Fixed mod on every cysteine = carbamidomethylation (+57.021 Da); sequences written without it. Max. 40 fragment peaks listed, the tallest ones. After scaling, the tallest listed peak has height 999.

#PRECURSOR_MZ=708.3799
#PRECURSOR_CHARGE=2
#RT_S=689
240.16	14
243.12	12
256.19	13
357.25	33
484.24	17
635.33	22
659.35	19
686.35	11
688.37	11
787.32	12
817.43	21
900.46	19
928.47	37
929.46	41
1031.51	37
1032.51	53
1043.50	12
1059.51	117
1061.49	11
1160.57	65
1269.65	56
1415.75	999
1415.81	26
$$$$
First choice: VRPGFEGGQMPLK (prob. 90%)
Formula: C63H102N18O17S | Theoretical neutral mass: 1414.7391 Da | Precursor mass error: +4.3 ppm | Intensity explained: 83% | Residues whose order the peaks leave open: V1-R2, P3-E6, G7-Q9, P11-L12
Assigned peaks:
  1415.75 precursor
  1059.51 b10
  1160.57 y11
  1269.65 b12
  1031.51 a10
  928.47 b9
  357.25 y3
  635.33 b12++
  686.35 b6

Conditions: Proteins were cut into peptides with trypsin.